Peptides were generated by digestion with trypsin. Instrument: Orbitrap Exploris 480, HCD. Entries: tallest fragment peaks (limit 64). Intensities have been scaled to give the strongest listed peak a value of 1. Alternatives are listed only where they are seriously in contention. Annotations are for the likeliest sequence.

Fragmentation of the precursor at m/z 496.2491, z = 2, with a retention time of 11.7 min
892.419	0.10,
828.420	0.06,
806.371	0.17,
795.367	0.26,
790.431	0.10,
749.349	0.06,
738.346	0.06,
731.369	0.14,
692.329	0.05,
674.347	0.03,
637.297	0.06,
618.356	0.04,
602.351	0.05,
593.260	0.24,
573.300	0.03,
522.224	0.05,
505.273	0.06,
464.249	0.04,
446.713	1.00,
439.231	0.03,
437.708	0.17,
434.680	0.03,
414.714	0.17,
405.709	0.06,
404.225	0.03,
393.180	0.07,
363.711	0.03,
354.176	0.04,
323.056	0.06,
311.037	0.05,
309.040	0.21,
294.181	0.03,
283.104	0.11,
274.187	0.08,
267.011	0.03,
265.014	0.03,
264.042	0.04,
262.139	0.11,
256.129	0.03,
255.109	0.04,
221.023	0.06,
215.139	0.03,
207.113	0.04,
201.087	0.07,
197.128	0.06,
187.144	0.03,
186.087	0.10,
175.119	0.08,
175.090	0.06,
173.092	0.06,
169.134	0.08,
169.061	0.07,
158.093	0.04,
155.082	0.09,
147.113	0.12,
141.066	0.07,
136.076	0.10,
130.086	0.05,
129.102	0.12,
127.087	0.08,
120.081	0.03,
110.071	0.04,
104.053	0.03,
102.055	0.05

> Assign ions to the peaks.
175.119 y1 +R | 274.187 y2 +V | 637.297 y5 +SM[Oxidation]E | 738.346 y6 +T | 795.367 y7 +G | 892.419 y8 +P | 446.713 y8^2+ | 197.128 b2 +VP | 158.093 y1-17 | 573.300 y5-64 | 674.347 y6-64 | 731.369 y7-64 | 828.420 y8-64 | 414.714 y8-64^2+ | 437.708 y8-18^2+ | 169.134 a2 | 464.249 prec-64^2+ | 256.129 internal PGT | 102.055 E immonium | 104.053 M immonium

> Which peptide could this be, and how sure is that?
* VPGTSM[Oxidation]EVR - 99%
Likely co-fragmented peptide: ANGGVAEMDK, 2+, precursor 496.23. Ions: 147.113 y1 | 186.087 b2 | 262.139 y2 | 393.180 y3 | 522.224 y4 | 593.260 y5 | 692.329 y6 | 749.349 y7 | 806.371 y8